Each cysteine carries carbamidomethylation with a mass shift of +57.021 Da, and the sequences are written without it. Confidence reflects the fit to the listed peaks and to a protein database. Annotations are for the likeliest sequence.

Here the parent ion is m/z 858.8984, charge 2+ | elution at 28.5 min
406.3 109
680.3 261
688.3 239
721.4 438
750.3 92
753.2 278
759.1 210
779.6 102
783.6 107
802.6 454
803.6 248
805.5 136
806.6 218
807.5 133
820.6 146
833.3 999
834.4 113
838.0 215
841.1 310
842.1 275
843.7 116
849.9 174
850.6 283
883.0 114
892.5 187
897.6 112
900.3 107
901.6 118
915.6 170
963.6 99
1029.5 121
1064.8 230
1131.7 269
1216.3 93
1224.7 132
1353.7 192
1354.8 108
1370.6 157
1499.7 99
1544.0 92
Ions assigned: 802.6 is y8, 803.6 is y8+i, 688.3 is y7, 1064.8 is y10, 806.6 is y14-H2O²⁺, 759.1 is y13²⁺, 1353.7 is y12, 849.9 is p-H2O²⁺, 915.6 is b7, 1370.6 is b12, 1224.7 is y11, 1029.5 is b8, 901.6 is y9, 897.6 is b7-H2O, 1354.8 is y12+i, 1499.7 is b13
Proposed peptides:
* SLYECYVNGGNLEAK (99%)
Modified residues: only the fixed ones
Monoisotopic mass: 1715.7825 Da
Mass error: -0.1 ppm
Share of listed intensity explained: 37%
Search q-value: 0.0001
Neutral mass: 1715.782 Da

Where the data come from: Sample species: Eubacterium limosum. Cells lysed (RIPA, urea/thiourea), TCA precipitated, reduced, alkylated, trypsin digested; online 2D LC (high-pH C18 in 8 fractions, then low-pH C18) on Orbitrap Fusion, data-dependent MS/MS. Sample conditions: strain: ATCC 8486; genome: CP019962.1; material: cells; treatment: gamma-butyrobetaine as growth substrate; dose: 50 mM; medium: defined anaerobic low salt medium. Digestion enzyme: trypsin. Run on Orbitrap Fusion. Fragment m/z values are accurate only to about 0.5.